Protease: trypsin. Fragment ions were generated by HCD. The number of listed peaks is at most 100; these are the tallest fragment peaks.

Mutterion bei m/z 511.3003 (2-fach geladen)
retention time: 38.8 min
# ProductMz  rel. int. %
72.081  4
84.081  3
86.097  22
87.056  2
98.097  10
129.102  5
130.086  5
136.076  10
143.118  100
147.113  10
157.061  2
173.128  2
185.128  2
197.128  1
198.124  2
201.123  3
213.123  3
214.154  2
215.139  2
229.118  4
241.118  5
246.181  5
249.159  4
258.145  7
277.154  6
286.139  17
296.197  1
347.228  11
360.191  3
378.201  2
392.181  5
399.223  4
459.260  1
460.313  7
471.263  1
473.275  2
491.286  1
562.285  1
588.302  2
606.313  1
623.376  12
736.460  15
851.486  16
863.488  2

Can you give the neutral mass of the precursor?
1020.586 Da = 2 × (m/z − 1.00728).

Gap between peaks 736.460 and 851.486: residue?
The gap equals 115.026 and corresponds to aspartate (D), which has a residue mass of 115.027.

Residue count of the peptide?
8 residues long.

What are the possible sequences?
1. (cam)-LDLYITVK [probable, 85%]

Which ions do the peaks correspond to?
imm. V: 72.081
imm. K-NH3: 84.081
imm. L/I: 86.097
y1-H2O: 129.102
y1-NH3: 130.086
imm. Y: 136.076
a1: 143.118
y1: 147.113
internal-TV-CO: 173.128
internal-IT-H2O: 197.128
internal-TV: 201.123
internal-IT: 215.139
internal-DL: 229.118
y2: 246.181
internal-LY-CO: 249.159
a2: 258.145
internal-LY: 277.154
b2: 286.139
y3: 347.228
internal-YIT-H2O: 360.191
internal-YIT: 378.201
internal-DLY: 392.181
b3: 399.223
y4: 460.313
internal-LYIT: 491.286
b4: 562.285
y5: 623.376
y6: 736.460
y7: 851.486

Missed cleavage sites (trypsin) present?
No, none.

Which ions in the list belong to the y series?
y1, y2, y3, y4, y5, y6 and y7.

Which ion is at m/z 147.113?
The peak at m/z 147.113 is y1: the last residue (K), charge 1+.